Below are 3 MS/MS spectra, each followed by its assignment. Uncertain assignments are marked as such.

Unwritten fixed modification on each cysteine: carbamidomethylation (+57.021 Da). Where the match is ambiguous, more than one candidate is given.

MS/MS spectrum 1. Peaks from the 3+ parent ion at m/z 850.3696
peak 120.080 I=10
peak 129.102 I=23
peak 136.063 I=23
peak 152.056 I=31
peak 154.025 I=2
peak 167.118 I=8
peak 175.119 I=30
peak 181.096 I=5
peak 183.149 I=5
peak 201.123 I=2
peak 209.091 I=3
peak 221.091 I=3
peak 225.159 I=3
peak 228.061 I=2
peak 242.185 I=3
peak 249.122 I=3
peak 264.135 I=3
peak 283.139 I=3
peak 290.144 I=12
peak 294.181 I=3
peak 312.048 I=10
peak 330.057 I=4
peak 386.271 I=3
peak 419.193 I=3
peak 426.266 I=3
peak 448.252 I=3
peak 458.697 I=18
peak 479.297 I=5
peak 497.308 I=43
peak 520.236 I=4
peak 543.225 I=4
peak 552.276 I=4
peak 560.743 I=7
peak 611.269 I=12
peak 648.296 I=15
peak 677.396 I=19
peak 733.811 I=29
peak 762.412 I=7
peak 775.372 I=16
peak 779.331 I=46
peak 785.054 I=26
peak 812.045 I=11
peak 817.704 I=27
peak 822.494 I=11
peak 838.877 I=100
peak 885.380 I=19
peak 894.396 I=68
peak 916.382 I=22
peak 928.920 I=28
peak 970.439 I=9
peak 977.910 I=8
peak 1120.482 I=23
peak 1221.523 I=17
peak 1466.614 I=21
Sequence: KLTAT[+79.9663]PT[+79.9663]PLGGMTGFHMQTEDR (75%); or KLT[+79.9663]ATPT[+79.9663]PLGGMTGFHMQTEDR (20%)
From protein: Splicing factor 3B subunit 1 (SF3B1, O75533)
Location: 430-451
Fragment matches (first sequence):
peak 120.080 I=10 [F immonium]
peak 129.102 I=23 [unknown]
peak 136.063 I=23 [unknown]
peak 152.056 I=31 [unknown]
peak 154.025 I=2 [unknown]
peak 167.118 I=8 [unknown]
peak 175.119 I=30 [y1]
peak 181.096 I=5 [unknown]
peak 183.149 I=5 [unknown]
peak 201.123 I=2 [unknown]
peak 209.091 I=3 [unknown]
peak 221.091 I=3 [unknown]
peak 225.159 I=3 [b2-17]
peak 228.061 I=2 [unknown]
peak 242.185 I=3 [b2]
peak 249.122 I=3 [unknown]
peak 264.135 I=3 [unknown]
peak 283.139 I=3 [unknown]
peak 290.144 I=12 [y2]
peak 294.181 I=3 [unknown]
peak 312.048 I=10 [unknown]
peak 330.057 I=4 [unknown]
peak 386.271 I=3 [unknown]
peak 419.193 I=3 [y3]
peak 426.266 I=3 [unknown]
peak 448.252 I=3 [unknown]
peak 458.697 I=18 [y7^2]
peak 479.297 I=5 [unknown]
peak 497.308 I=43 [b5-98]
peak 520.236 I=4 [y4]
peak 543.225 I=4 [unknown]
peak 552.276 I=4 [unknown]
peak 560.743 I=7 [y9^2]
peak 611.269 I=12 [y10^2]
peak 648.296 I=15 [y5]
peak 677.396 I=19 [unknown]
peak 733.811 I=29 [y13^2]
peak 762.412 I=7 [unknown]
peak 775.372 I=16 [b7-98]
peak 779.331 I=46 [y6]
peak 785.054 I=26 [unknown]
peak 812.045 I=11 [unknown]
peak 817.704 I=27 [precursor-98^3]
peak 822.494 I=11 [unknown]
peak 838.877 I=100 [y15^2]
peak 885.380 I=19 [unknown]
peak 894.396 I=68 [unknown]
peak 916.382 I=22 [y7]
peak 928.920 I=28 [y17-98^2]
peak 970.439 I=9 [unknown]
peak 977.910 I=8 [y17^2]
peak 1120.482 I=23 [y9]
peak 1221.523 I=17 [y10]
peak 1466.614 I=21 [y13]

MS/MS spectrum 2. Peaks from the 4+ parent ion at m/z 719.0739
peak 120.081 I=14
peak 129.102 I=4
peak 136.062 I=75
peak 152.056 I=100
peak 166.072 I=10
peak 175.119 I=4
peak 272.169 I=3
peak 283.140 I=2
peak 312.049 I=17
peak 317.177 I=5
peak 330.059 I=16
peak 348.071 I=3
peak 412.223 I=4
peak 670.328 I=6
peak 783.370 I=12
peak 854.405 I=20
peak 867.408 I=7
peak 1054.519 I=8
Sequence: RAPSTS[+79.9663]PSFEGTQETYTVAHEENVR (60%); or RAPSTSPS[+79.9663]FEGTQETYTVAHEENVR (10%); or RAPST[+79.9663]SPSFEGTQETYTVAHEENVR (10%)
Fragment matches (first sequence):
peak 120.081 I=14 [F immonium]
peak 129.102 I=4 [unknown]
peak 136.062 I=75 [unknown]
peak 152.056 I=100 [unknown]
peak 166.072 I=10 [unknown]
peak 175.119 I=4 [y1]
peak 272.169 I=3 [unknown]
peak 283.140 I=2 [unknown]
peak 312.049 I=17 [unknown]
peak 317.177 I=5 [unknown]
peak 330.059 I=16 [unknown]
peak 348.071 I=3 [unknown]
peak 412.223 I=4 [b4]
peak 670.328 I=6 [unknown]
peak 783.370 I=12 [y6]
peak 854.405 I=20 [y7]
peak 867.408 I=7 [y15^2]
peak 1054.519 I=8 [y9]

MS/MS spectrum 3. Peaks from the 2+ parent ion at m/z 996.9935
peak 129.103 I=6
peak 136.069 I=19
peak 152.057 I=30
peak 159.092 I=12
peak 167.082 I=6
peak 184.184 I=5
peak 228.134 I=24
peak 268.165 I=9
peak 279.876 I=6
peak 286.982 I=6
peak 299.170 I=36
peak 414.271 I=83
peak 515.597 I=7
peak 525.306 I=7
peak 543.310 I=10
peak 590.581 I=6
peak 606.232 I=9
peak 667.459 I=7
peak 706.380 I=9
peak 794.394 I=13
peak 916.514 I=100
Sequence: INAWNS[+79.9663]PTLPIYEPGLK (80%); or INAWNSPT[+79.9663]LPIYEPGLK (5%)
From protein: UDP-glucose 6-dehydrogenase (UGDH, O60701)
Location: 42-58
Fragment matches (first sequence):
peak 129.103 I=6 [y1-18]
peak 136.069 I=19 [unknown]
peak 152.057 I=30 [unknown]
peak 159.092 I=12 [W immonium]
peak 167.082 I=6 [unknown]
peak 184.184 I=5 [unknown]
peak 228.134 I=24 [b2]
peak 268.165 I=9 [internal-PGL]
peak 279.876 I=6 [unknown]
peak 286.982 I=6 [unknown]
peak 299.170 I=36 [b3]
peak 414.271 I=83 [y4]
peak 515.597 I=7 [unknown]
peak 525.306 I=7 [y5-18]
peak 543.310 I=10 [y5]
peak 590.581 I=6 [unknown]
peak 606.232 I=9 [unknown]
peak 667.459 I=7 [unknown]
peak 706.380 I=9 [y6]
peak 794.394 I=13 [unknown]
peak 916.514 I=100 [y8]

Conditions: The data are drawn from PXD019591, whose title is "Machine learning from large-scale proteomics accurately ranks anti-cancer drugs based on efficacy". Source species: Homo sapiens. The sample: material: cancer cell line. Peptides were generated by digestion with trypsin. Data acquired on Q Exactive Plus.